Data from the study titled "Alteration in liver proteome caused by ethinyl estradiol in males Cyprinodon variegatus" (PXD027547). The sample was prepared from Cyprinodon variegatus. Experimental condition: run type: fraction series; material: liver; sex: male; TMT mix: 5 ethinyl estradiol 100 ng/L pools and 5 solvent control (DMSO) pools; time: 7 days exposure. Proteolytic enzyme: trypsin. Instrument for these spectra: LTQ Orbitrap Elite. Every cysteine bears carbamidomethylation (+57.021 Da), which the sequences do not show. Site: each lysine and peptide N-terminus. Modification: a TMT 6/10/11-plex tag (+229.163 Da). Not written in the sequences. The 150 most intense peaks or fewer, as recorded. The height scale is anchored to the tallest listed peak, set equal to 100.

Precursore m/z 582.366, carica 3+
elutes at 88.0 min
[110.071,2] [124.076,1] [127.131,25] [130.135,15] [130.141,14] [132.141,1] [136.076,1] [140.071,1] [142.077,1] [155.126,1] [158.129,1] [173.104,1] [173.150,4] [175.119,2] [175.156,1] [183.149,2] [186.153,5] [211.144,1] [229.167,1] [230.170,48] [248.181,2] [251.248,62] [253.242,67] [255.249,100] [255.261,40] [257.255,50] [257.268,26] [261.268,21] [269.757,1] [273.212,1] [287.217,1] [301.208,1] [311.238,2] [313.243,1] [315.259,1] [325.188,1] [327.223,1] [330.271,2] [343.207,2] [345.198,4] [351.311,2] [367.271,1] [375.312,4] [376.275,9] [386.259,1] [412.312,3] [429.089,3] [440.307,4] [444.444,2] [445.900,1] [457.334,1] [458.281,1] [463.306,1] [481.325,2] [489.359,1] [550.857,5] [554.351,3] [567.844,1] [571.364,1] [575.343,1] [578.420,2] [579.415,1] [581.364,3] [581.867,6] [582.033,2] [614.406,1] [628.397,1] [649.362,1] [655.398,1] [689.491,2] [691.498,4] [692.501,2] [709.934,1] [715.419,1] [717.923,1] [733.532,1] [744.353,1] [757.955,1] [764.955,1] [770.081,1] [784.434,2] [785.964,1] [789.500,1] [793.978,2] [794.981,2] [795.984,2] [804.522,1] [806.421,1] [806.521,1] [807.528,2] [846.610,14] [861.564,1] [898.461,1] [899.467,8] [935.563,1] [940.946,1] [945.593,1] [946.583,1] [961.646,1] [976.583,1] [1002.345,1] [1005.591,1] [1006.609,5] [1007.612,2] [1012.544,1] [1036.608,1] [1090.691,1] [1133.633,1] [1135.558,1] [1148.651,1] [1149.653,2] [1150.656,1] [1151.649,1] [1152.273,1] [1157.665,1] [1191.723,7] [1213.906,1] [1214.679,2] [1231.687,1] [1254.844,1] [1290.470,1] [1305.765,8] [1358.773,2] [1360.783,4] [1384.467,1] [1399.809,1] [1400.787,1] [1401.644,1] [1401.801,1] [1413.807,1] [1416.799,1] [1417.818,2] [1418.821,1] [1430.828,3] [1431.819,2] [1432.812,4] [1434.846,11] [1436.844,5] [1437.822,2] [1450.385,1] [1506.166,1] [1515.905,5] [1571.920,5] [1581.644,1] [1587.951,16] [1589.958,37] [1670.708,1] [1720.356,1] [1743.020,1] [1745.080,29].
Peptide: PINTEDLKK (strong, 90%)
Modifications: only the fixed ones | Monoisotopic mass: 1744.0703 Da | Matched intensity: 24% | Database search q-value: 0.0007 | From protein: Cytochrome P450 4V2 (A0A3Q2E6G6) | Organism: Cyprinodon variegatus
Labelled peaks: reporter ion (127.131), reporter ion (130.135), reporter ion (130.141), intact tag (230.170), b1 (327.223), y2 2+ (367.271), y1 (376.275), a2 (412.312), b2 (440.307), y4 2+ (481.325), b3 (554.351), b4 (655.398), y8 2+ (709.934), y2 (733.532), b5 (784.434), y3 (846.610), b6 (899.467), y4 (961.646), b7 (1012.544), y5 (1090.691), y6 (1191.723), y7 (1305.765), parent (1745.080)